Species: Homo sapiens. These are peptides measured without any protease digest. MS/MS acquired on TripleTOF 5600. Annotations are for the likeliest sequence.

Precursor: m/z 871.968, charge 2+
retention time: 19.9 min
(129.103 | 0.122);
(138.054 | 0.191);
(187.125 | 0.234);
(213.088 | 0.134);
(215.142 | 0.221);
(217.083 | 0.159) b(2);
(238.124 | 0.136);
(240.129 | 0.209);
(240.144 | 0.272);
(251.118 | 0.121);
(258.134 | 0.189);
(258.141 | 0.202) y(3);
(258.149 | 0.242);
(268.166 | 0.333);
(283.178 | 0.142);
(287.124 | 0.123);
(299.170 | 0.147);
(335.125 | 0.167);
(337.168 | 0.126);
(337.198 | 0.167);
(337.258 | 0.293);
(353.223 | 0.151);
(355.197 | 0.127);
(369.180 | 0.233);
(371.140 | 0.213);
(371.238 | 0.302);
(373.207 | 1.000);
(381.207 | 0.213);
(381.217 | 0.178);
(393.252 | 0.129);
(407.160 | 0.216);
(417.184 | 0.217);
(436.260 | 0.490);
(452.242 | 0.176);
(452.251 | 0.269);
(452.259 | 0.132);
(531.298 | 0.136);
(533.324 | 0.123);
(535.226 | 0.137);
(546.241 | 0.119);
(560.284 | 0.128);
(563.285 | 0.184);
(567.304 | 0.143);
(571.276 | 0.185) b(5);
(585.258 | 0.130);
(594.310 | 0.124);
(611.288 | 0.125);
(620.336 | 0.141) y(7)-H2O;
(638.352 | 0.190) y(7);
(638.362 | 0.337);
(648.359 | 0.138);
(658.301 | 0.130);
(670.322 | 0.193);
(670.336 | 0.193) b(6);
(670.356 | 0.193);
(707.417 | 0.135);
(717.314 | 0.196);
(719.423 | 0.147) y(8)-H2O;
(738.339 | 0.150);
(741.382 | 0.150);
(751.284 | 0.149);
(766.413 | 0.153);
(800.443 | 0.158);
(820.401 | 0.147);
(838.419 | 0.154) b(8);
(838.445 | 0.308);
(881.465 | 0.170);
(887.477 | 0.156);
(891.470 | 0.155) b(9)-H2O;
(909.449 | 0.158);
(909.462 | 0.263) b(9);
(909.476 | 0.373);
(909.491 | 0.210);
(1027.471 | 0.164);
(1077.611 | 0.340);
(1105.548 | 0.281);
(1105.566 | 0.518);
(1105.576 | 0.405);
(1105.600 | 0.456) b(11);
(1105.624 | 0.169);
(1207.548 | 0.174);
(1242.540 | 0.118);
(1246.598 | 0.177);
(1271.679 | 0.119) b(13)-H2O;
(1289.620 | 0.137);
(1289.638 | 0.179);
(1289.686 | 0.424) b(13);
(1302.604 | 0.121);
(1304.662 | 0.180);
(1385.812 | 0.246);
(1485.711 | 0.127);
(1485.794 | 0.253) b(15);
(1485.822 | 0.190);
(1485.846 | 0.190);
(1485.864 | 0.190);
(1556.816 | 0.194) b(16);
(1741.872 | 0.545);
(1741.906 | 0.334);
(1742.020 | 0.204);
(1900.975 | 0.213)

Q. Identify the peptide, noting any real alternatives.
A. SEEKPVPAAPVPSPVAPA
Posterior probability: 99%

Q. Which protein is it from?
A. Jupiter microtubule associated homolog 1 (JPT1, Q9UK76), residues 119 to 136.

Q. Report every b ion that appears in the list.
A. b2, b5, b6, b8, b9, b11, b13, b15 and b16.

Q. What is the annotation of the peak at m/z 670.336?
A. m/z 670.336, ion b(6), the first 6 residues (SEEKPV), charge 1+.